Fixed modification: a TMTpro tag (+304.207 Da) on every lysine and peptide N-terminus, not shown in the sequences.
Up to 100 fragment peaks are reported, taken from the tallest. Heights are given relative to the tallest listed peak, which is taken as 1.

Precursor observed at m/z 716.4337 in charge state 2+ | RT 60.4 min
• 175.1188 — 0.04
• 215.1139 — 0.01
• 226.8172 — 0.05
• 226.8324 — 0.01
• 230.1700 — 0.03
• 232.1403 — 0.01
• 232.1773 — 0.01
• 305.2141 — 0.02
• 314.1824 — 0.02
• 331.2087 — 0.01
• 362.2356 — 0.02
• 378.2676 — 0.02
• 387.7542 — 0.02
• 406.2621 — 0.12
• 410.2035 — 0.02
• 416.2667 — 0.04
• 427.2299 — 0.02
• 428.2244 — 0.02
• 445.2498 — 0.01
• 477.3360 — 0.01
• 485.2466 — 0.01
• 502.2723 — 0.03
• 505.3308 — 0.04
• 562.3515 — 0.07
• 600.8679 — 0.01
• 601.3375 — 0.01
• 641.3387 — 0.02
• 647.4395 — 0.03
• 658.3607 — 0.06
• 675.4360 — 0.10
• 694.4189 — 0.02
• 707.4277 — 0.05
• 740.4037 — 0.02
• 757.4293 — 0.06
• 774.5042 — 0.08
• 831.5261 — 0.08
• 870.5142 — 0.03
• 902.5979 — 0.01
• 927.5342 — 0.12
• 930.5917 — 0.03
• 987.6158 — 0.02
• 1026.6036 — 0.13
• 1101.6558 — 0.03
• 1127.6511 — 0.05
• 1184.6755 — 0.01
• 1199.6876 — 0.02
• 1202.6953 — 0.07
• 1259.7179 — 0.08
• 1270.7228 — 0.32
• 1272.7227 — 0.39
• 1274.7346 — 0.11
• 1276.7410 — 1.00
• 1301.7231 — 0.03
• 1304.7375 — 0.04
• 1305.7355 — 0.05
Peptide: TVGIVGVGNVGR
ID confidence: secure, 99%
Competing matches: n/a
Mods: only the fixed ones; Chemical formula: C56[13C]7H111N17[15N]2O18; Monoisotopic mass: 1430.8530 Da; Share of listed intensity explained: 35%; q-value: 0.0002; Measured neutral mass: 1430.853 Da; Order taken from the database: none
Ions assigned: y1 = 175.1188, y2-NH3 = 215.1139, y2 = 232.1403, intact tag = 305.2141, y3-NH3 = 314.1824, y3 = 331.2087, a1 = 378.2676, b1 = 406.2621, y4-NH3 = 428.2244, y4 = 445.2498, a2 = 477.3360, y5-NH3 = 485.2466, y5 = 502.2723, b2 = 505.3308, b3 = 562.3515, y6 = 601.3375, y7-NH3 = 641.3387, a4 = 647.4395, y7 = 658.3607, b4 = 675.4360, p-H2O 2+ = 707.4277, y8-NH3 = 740.4037, y8 = 757.4293, b5 = 774.5042, b6 = 831.5261, y9 = 870.5142, a7 = 902.5979, y10 = 927.5342, b7 = 930.5917, b8 = 987.6158, y11 = 1026.6036, b9 = 1101.6558

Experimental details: Cleaved with trypsin. MS used: Orbitrap Fusion Lumos.